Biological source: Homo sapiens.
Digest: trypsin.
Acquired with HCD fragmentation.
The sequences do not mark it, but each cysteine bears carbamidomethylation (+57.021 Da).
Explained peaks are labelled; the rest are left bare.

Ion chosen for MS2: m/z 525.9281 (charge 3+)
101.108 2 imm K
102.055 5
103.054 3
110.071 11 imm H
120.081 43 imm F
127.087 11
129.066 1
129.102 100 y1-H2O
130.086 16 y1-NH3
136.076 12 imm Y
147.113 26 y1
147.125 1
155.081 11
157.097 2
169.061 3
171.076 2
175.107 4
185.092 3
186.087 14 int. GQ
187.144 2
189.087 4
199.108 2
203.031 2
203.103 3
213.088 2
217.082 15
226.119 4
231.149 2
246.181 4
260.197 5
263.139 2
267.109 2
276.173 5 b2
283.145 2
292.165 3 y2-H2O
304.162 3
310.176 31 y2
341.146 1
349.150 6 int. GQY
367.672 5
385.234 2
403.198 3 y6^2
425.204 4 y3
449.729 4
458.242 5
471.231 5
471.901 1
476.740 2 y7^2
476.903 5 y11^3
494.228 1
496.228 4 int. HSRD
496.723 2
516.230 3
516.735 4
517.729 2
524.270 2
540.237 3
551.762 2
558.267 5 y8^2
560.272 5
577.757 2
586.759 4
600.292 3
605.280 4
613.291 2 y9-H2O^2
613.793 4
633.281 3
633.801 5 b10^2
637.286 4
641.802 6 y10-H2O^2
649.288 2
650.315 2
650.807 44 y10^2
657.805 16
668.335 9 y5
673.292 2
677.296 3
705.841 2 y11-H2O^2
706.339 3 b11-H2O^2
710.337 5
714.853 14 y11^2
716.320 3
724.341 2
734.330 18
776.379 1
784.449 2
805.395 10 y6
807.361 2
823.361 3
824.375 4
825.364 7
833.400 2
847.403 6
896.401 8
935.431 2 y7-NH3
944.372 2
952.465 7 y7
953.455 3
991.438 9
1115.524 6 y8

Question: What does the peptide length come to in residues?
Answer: Residue count: 12.

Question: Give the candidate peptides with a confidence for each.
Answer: FKGQYFHSRDYK
Estimated probability: 0.99
Competing matches: none found